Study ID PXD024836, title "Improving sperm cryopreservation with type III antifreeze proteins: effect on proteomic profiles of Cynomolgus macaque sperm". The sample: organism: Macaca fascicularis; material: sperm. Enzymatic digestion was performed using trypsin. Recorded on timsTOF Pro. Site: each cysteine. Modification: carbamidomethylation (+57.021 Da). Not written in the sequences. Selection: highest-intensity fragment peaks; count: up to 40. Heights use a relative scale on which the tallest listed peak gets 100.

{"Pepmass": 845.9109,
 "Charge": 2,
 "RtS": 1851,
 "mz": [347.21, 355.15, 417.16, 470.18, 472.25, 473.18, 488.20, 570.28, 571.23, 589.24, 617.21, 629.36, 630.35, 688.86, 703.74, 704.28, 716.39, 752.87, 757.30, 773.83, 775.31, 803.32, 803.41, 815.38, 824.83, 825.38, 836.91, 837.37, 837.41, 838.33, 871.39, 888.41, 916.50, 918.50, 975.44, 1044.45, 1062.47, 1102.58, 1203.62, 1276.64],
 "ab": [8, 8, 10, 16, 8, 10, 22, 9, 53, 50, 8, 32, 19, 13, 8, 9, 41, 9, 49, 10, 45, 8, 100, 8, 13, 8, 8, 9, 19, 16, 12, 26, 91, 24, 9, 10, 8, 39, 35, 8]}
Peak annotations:
- 803.41: y8
- 916.50: y9
- 571.23: b6-H2O
- 589.24: b6
- 757.30: b7-H2O
- 775.31: b7
- 716.39: y7
- 1102.58: y10
- 1203.62: y11
- 629.36: y6
- 888.41: b8
- 488.20: b5
- 837.41: parent-NH3^2
- 470.18: b5-H2O
- 417.16: b4
- 1044.45: b10-H2O
- 975.44: b9
- 752.87: y14^2
- 836.91: parent-H2O^2
- 1062.47: b10
- 472.25: int ATWI
Best match: GEETATWISSPSVAQK [very likely, 90%]
Modifications: none
Mass error: -8.1 ppm
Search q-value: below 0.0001
Stretches of unproven order: G1-E2, E3-T4, P11-K16